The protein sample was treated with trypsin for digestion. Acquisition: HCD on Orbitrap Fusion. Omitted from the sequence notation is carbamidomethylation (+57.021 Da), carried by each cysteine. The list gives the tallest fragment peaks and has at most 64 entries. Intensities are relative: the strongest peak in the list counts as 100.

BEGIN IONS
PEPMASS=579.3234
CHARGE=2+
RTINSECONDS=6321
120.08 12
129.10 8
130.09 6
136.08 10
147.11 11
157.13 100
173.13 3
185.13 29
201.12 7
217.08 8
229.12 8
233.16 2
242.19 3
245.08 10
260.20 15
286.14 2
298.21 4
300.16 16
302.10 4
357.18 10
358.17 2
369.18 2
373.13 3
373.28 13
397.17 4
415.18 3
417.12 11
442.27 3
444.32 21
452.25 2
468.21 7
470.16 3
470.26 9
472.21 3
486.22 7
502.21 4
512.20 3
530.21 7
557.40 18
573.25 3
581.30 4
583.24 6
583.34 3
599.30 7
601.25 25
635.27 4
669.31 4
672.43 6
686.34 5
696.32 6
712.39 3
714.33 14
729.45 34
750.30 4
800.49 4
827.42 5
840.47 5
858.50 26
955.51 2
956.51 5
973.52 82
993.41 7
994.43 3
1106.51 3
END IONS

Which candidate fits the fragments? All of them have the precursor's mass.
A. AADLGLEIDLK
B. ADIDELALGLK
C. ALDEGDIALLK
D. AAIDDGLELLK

Choice C (ALDEGDIALLK).

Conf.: 0.99
Fragment annotation: 147.11 (y1); 260.20 (y2); 373.28 (y3); 444.32 (y4); 557.40 (y5); 672.43 (y6); 729.45 (y7); 858.50 (y8); 973.52 (y9); 185.13 (b2); 300.16 (b3); 486.22 (b5); 601.25 (b6); 714.33 (b7); 129.10 (y1-18); 130.09 (y1-17); 242.19 (y2-18); 955.51 (y9-18); 468.21 (b5-18); 583.24 (b6-18); 696.32 (b7-18); 157.13 (a2); 573.25 (a6); 686.34 (a7); 201.12 (int. LD-28); 217.08 (int. DE-28); 229.12 (int. LD); 245.08 (int. DE); 286.14 (int. GDI); 298.21 (int. IAL); 302.10 (int. DEG); 357.18 (int. GDIA); 415.18 (int. LDEG); 417.12 (int. DEGD)